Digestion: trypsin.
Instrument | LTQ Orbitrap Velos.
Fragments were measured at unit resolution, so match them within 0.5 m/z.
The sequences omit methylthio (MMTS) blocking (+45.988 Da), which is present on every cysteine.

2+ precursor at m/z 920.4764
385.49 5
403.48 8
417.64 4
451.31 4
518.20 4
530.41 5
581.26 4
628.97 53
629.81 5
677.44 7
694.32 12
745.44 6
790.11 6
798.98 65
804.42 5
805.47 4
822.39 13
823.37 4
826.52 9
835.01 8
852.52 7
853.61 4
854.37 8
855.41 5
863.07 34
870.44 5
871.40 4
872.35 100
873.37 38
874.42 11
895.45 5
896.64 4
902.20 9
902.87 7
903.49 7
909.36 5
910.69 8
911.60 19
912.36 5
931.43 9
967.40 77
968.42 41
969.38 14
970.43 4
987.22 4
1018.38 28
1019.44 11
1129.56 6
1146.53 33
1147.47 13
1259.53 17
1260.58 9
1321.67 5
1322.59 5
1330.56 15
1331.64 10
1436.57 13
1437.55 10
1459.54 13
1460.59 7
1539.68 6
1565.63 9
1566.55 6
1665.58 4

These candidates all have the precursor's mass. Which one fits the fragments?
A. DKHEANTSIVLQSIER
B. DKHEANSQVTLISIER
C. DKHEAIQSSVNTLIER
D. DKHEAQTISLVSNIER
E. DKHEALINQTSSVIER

C

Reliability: 90%
Labelled peaks:
798.98 → y14 2+
863.07 → y15 2+
1146.53 → y10
1018.38 → y9
911.60 → p-H2O 2+
1259.53 → y11
1330.56 → y12
822.39 → b7
1147.47 → y10 iso1
1459.54 → y13
694.32 → b6
1019.44 → y9 iso1
1331.64 → y12 iso1
1260.58 → y11 iso1
931.43 → y8
1460.59 → y13 iso1
745.44 → y6
1129.56 → y10-NH3
804.42 → b7-H2O
909.36 → b8
530.41 → y4
581.26 → b5
1665.58 → b15
823.37 → b7 iso1